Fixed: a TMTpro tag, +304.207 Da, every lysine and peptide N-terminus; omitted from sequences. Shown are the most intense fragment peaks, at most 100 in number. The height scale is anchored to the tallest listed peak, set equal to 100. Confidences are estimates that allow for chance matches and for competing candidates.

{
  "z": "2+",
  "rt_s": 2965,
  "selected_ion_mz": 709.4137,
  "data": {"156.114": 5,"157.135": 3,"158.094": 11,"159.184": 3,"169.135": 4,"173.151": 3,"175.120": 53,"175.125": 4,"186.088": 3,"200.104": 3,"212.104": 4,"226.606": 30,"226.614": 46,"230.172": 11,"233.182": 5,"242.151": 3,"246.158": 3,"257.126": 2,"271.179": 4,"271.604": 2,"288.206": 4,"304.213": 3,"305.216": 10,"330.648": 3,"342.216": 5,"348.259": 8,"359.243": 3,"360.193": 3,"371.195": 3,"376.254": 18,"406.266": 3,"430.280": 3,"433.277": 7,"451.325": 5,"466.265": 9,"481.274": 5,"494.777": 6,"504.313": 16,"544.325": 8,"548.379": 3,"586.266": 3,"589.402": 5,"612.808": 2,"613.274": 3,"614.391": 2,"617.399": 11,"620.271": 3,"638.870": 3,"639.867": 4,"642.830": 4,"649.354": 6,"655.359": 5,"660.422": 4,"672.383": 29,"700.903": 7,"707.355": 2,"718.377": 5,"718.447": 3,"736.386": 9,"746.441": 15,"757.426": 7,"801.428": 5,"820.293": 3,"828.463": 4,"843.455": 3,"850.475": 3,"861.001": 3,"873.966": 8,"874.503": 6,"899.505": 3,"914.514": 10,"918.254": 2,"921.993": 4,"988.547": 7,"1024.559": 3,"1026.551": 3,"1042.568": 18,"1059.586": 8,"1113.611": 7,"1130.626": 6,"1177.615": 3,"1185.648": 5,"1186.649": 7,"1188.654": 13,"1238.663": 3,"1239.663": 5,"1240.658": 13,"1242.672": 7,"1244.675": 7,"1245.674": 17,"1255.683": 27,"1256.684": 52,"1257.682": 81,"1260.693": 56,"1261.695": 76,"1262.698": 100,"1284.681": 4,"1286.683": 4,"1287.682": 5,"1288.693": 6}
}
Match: AQLEQGGAALR - confident
Calculated mass: 1416.8010 Da
Error: +8.4 ppm
Matched intensity: 28%
Backbone bonds with an ion: 9 of 10
Protein match: Coiled-coil and C2 domain-containing protein 1A (Cc2d1a, Q8K1A6)
Residues: 884-894
Protein's organism: Mus musculus
Residues the ladder does not order: none
Peak identities:
158.094  y1-NH3+
175.120  y1+
186.088  internal-GGA
200.104  internal-GAA
257.126  internal-GGAA
271.179  y2-NH3+
288.206  y2+
305.216  cleaved tag
342.216  y3-NH3+
348.259  a1+
359.243  y3+
371.195  internal-QLE
376.254  b1+
430.280  y4+
504.313  b2+
544.325  y6+
589.402  a3+
617.399  b3+
655.359  y7-NH3+
672.383  y7+
700.903  prec-NH3++
718.447  a4+
746.441  b4+
801.428  y8+
874.503  b5+
914.514  y9+
988.547  b7+
1024.559  y10-H2O+
1042.568  y10+
1059.586  b8+
1130.626  b9+

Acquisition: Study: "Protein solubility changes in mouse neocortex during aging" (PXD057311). Species of origin: Mus musculus. The peptides come from proteins digested with trypsin. The instrument was Orbitrap Exploris 480, and the fragmentation method was HCD.